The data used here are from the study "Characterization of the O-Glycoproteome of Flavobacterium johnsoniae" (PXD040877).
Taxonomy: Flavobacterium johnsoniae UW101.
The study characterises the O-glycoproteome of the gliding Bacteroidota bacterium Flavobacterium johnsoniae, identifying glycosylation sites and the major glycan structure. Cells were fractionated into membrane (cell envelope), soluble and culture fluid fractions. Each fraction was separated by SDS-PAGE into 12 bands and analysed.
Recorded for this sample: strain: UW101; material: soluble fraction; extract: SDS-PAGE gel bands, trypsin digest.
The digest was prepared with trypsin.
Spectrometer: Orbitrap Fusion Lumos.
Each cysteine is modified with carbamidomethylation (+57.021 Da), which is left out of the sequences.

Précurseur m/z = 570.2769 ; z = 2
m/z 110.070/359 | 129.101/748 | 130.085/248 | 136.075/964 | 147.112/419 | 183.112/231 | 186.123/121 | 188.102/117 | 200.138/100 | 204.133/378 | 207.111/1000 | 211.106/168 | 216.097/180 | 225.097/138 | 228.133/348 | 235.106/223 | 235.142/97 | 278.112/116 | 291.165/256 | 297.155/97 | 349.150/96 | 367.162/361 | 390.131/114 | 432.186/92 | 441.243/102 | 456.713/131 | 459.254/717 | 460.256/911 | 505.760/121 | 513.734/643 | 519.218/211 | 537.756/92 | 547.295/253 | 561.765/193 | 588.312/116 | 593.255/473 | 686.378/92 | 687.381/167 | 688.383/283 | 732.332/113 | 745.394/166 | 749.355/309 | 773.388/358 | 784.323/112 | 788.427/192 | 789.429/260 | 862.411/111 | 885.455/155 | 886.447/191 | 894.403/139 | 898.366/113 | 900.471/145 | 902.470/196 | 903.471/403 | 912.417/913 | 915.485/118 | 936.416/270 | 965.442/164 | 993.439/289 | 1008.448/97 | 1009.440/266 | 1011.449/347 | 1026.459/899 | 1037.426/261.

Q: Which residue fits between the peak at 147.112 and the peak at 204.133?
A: Spacing 57.021 -> glycine (G), residue mass 57.021.

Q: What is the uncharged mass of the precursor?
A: Using (m/z − 1.00728) × 2, the mass is 1138.539 Da.

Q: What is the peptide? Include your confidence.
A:
- LNYRPEM(+31.99)GK (prob. 90%)

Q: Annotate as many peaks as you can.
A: [(129.10, "y1-H2O"), (130.09, "y1-NH3"), (136.08, "immonium Y"), (147.11, "y1"), (186.12, "y2-H2O"), (200.14, "a2"), (204.13, "y2"), (211.11, "b2-NH3"), (228.13, "b2"), (278.11, "int NY"), (349.15, "y3-H2O"), (367.16, "y3"), (390.13, "int PEM(+31.99)"), (456.71, "y7++"), (513.73, "y8++"), (547.30, "b4"), (561.77, "prec-NH3++"), (593.26, "y5"), (732.33, "y6-NH3"), (745.39, "a6"), (749.36, "y6"), (773.39, "b6"), (894.40, "y7-H2O"), (912.42, "y7"), (936.42, "b7"), (965.44, "a8"), (993.44, "b8"), (1008.45, "y8-H2O"), (1009.44, "y8-NH3"), (1026.46, "y8")]

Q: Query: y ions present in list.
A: y1, y2, y3, y5, y6, y7 and y8.